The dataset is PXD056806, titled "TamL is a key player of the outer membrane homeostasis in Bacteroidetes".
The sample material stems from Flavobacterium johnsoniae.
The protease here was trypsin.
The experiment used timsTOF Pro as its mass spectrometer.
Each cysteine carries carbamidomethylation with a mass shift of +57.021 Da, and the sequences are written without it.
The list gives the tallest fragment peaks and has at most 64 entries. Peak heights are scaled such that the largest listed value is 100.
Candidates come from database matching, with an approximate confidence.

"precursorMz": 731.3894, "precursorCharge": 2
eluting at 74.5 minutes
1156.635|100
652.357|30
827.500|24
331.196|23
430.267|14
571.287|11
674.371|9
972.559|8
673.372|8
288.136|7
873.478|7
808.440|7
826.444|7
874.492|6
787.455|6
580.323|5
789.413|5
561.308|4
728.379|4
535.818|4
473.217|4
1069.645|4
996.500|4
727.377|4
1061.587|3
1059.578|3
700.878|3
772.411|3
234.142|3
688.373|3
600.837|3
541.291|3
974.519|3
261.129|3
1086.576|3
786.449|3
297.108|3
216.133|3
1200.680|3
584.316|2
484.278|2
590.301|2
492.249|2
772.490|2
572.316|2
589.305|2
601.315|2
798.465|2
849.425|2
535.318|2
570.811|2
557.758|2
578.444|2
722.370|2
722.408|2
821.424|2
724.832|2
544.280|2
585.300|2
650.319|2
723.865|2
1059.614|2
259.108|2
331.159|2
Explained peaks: 234.14 y(2)+ | 331.20 y(3)+ | 430.27 y(4)+ | 673.37 y(6)+ | 786.45 y(7)+ | 873.48 y(8)+ | 972.56 y(9)+ | 1059.58 y(10)+ | 1156.64 y(11)+ | 652.36 y(12)++ | 589.31 b(6)+ | 789.41 b(8)+ | 216.13 y(2)-H2O+ | 288.14 b(3)-H2O+ | 571.29 b(6)-H2O+ | 484.28 int PSVSL
Top candidate: GTFPSVSLGWVPSK (confidence 0.99)
PTMs: none
Molecular formula: C69H104N16O19
Precursor mass error: -1.4 ppm
Cleavages seen: 10 of 13
Precursor neutral mass: 1460.764 Da
Specificity: one end was not made by the enzyme